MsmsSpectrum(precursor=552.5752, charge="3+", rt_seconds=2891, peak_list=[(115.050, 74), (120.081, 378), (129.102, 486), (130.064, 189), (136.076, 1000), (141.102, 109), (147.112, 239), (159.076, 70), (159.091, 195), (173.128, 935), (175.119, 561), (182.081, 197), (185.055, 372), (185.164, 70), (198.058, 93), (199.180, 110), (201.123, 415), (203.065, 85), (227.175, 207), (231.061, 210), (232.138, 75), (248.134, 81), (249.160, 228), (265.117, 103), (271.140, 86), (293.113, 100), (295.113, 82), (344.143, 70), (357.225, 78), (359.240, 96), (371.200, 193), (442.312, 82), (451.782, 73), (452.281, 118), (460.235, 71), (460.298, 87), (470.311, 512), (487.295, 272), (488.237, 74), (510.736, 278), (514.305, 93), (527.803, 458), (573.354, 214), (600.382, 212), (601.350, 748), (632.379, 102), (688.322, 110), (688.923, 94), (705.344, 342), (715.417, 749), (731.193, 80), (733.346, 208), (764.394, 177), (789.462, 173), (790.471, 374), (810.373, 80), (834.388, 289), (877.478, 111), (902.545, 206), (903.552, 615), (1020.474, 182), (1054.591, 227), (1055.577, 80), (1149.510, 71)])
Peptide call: DDLYEWEC(+57.02)K(+114.04)QR
Posterior probability: 99%
Elemental formula: C70H102N20O25S | Calculated monoisotopic mass: 1654.7046 Da | Explained intensity: 23% | Bond coverage: 7 of 10 | From protein: Ecto-NOX disulfide-thiol exchanger 2 (Enox2, Q8R0Z2) | Location: 180-190 | Organism: Mus musculus | Neutral mass: 1654.704 Da | Residues whose order the peaks leave open: C8-Q10
Peak labels:
- 136.076: immonium Y
- 175.119: y1+
- 705.344: y4+
- 834.388: y5+
- 510.736: y6++
- 231.061: b2+
- 159.091: immonium W
- 1020.474: y6+
- 688.322: y4-NH3+
- 203.065: a2+
- 1149.510: y7+
- 344.143: b3+

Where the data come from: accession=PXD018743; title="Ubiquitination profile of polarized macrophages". Species sampled: Mus musculus. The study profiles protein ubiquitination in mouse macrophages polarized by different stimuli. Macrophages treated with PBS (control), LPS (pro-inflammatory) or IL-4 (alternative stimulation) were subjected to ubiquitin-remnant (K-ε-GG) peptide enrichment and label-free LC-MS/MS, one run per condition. Experimental condition: material: macrophages; treatment: interleukin-4; extract: K-ε-GG ubiquitin remnant peptide enrichment. The digestion used trypsin. Fragmentation was carried out by HCD, with Q Exactive as the instrument.